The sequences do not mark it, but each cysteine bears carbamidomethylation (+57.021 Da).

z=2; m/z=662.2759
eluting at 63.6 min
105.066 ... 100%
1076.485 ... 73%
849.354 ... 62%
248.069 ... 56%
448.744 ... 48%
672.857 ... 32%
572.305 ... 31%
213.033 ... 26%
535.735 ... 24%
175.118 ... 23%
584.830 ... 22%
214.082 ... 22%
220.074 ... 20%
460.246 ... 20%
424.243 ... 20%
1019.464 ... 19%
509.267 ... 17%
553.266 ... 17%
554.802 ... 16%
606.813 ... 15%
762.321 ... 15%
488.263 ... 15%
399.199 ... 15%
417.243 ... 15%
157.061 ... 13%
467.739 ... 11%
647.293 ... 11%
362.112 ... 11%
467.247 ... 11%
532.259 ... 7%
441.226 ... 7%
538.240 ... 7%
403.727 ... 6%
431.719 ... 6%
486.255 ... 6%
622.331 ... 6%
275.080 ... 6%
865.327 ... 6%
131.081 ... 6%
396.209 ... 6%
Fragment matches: y1 175.118, y3 417.243, y5 647.293, y6 762.321, y7 849.354, y9 1019.464, y10 1076.485, b2 248.069, b4 362.112, a2 220.074, internal-CGG 275.080
First choice: SCGGLSDDDIER
Match probability: 99%
Alternatives: n/a
PTMs: only the fixed ones
Formula: C50H82N16O24S
Calculated monoisotopic mass: 1322.5409 Da
Explained intensity: 37%
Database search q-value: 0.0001
From protein: Chaperone, heat shock protein 70 (dnaK, B5YMV8)
Residues: 536-547
Residues whose order the peaks leave open: S1-C2, I10-E11

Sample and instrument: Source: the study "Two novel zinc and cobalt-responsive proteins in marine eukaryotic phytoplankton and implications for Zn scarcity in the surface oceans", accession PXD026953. Recorded for this sample: organism: Thalassiosira pseudonana; strain: CCMP1335; material: whole cells; treatment: zinc added (no cobalt); time: log phase; medium: EDTA-buffered trace metal seawater medium. Peptides were generated by digestion with trypsin. What were the spectra measured on? Q Exactive.